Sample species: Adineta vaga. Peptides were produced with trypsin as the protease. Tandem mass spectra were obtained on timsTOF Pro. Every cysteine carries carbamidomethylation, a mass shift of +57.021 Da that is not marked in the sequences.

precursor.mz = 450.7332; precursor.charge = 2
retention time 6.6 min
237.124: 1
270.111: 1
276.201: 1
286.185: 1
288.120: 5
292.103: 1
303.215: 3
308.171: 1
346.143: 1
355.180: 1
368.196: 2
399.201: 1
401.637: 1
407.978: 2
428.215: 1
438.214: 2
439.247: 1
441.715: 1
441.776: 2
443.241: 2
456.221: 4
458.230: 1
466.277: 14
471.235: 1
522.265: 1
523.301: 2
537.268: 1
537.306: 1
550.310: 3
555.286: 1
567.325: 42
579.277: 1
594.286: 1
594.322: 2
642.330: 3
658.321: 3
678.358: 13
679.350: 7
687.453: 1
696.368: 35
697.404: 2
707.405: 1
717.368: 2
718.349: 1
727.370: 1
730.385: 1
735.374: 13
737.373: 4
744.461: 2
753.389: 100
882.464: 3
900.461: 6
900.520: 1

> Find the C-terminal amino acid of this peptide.
Arginine, R.

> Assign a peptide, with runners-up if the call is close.
1. FGETYKR (near certain, 99%)

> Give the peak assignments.
y2 = 303.22, y3 = 466.28, y4 = 567.33, y5 = 696.37, y6 = 753.39, y2-NH3 = 286.19, y5-H2O = 678.36, y6-H2O = 735.37, y6-H2O++ = 368.20, prec = 900.46, int. GET-H2O = 270.11, int. GET = 288.12

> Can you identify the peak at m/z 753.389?
That peak, m/z 753.389, is y6: the last 6 residues (GETYKR), charge 1+.

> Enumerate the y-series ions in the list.
y2, y3, y4, y5 and y6.

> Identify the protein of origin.
protein disulfide-isomerase (EDS130_LOCUS23746, A0A814U609, Adineta ricciae), residues 319 to 325; it is shared, with other genes numbering 2.